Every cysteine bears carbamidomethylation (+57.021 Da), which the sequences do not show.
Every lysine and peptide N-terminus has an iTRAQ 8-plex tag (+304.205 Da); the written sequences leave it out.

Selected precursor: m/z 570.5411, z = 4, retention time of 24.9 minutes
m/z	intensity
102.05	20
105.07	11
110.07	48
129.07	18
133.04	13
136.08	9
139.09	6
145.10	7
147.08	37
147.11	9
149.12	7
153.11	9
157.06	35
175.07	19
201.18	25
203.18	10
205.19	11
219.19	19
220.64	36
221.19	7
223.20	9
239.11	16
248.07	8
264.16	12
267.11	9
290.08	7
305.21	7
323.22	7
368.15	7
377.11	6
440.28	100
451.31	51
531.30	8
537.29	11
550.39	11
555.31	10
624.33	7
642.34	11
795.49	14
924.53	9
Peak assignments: [(451.31, "y1 +K"), (550.39, "y2 +V"), (795.49, "y5 +GST"), (924.53, "y6 +E"), (531.30, "y7++ +H"), (642.34, "b3 +SSY"), (624.33, "b3-H2O"), (368.15, "THE internal"), (377.11, "SCE internal"), (102.05, "immonium E"), (110.07, "immonium H"), (133.04, "immonium C(cam)"), (136.08, "immonium Y"), (305.21, "cleaved tag")]
ID: SSYSCEVTHEGSTVK
Probability correct: 90%
Modified residues: only the fixed ones | Elemental formula: C82[13C]14H155N25[15N]2O34S | Monoisotopic mass: 2278.1361 Da | Precursor error: -0.3 ppm | Measured neutral mass: 2278.135 Da

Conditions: In terms of species, the sample is from Capra hircus. Sample conditions: strain: Anhui white goat; material: ovary; itraq mix: prepubertal and pubertal ovaries. Enzyme used for proteolysis: trypsin. Spectra from Q Exactive HF.